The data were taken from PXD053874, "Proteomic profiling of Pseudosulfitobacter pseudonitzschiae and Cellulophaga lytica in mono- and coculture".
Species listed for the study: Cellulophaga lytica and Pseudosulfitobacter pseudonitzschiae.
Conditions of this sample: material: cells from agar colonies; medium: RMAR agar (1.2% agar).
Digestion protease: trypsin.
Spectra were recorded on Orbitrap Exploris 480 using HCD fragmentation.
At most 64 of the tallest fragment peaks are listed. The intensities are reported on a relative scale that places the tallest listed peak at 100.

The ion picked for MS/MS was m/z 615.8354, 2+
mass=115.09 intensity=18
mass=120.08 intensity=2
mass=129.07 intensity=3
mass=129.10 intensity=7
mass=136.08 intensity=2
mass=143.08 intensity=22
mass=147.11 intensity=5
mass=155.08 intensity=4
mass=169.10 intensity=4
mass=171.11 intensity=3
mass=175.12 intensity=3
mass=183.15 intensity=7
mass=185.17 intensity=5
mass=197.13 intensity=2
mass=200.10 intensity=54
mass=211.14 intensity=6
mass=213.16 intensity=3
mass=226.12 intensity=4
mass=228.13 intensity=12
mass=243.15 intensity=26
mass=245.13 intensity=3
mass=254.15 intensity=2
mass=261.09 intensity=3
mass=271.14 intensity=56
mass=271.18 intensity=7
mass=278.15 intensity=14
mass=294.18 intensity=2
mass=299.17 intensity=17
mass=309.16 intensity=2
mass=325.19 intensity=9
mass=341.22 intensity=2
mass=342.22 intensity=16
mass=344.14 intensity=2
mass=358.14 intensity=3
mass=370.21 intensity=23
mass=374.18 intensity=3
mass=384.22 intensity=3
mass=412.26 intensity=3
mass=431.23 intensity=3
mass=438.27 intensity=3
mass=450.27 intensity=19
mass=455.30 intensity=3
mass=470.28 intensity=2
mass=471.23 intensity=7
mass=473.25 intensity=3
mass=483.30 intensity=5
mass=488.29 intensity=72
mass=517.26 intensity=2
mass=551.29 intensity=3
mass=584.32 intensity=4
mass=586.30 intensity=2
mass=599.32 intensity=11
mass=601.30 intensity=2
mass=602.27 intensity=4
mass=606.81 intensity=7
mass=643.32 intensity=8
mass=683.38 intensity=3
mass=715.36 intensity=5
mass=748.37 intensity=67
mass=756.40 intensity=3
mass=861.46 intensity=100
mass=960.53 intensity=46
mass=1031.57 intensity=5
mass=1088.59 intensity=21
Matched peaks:
y(1) +K 147.11
y(2) +M 278.15
y(4) +PI 488.29
y(6) +ME 748.37
y(7) +I 861.46
y(7)++ 431.23
y(8) +V 960.53
y(9) +A 1031.57
y(10) +G 1088.59
b(2) +AA 143.08
b(3) +G 200.10
b(4) +A 271.14
b(5) +V 370.21
b(6) +I 483.30
y(1)-H2O 129.10
y(4)-H2O 470.28
y(5)-H2O 599.32
a(2) 115.09
a(4) 243.15
a(6) 455.30
AG internal 129.07
AV internal 171.11
PI-CO internal 183.15
VI-CO internal 185.17
PI internal 211.14
VI internal 213.16
GAV internal 228.13
IM internal 245.13
ME internal 261.09
AGAV internal 299.17
GAVI internal 341.22
MEP internal 358.14
IME internal 374.18
IMEP internal 471.23
VIME internal 473.25
Hits: {"AAGAVIMEPIMK": "99%"}
Chemical formula: C54H95N13O15S2
Calculated monoisotopic mass: 1229.6512 Da
Error: +4.1 ppm
Share of listed intensity explained: 83%
Residues the ladder does not order: M7-E8, P9-I10